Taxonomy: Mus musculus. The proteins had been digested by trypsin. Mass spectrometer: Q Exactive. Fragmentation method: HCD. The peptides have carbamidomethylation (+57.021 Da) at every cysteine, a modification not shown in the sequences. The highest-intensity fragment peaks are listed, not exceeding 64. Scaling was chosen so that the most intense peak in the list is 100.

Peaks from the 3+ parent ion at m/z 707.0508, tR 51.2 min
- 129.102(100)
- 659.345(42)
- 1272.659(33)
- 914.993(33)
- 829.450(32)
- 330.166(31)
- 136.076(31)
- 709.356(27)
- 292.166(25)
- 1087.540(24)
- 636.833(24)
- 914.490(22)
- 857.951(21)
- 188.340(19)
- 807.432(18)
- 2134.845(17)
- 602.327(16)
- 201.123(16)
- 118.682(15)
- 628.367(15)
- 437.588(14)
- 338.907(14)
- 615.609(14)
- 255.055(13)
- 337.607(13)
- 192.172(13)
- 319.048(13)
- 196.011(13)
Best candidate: YKITDIIGKEEGLGAENLR
Probability: 0.90
Bond coverage: 8 of 18
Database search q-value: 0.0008
From protein: Acetyl-CoA carboxylase 1 (Acaca, Q5SWU9)
Residues: 1779-1797
Taxon: Mus musculus
Stretches of unproven order: Y1-K2, D5-I7, G8-K9, G12-L13, A15-R19
Peak labels: 136.08 [imm Y] | 292.17 [b(2)] | 330.17 [ITD internal] | 602.33 [y(5)] | 636.83 [y(12)^2] | 659.35 [y(6)] | 807.43 [y(15)^2] | 829.45 [y(8)] | 857.95 [y(16)^2] | 914.49 [y(17)^2] | 914.99 [y(17)^2 iso1] | 1087.54 [y(10)] | 1272.66 [y(12)]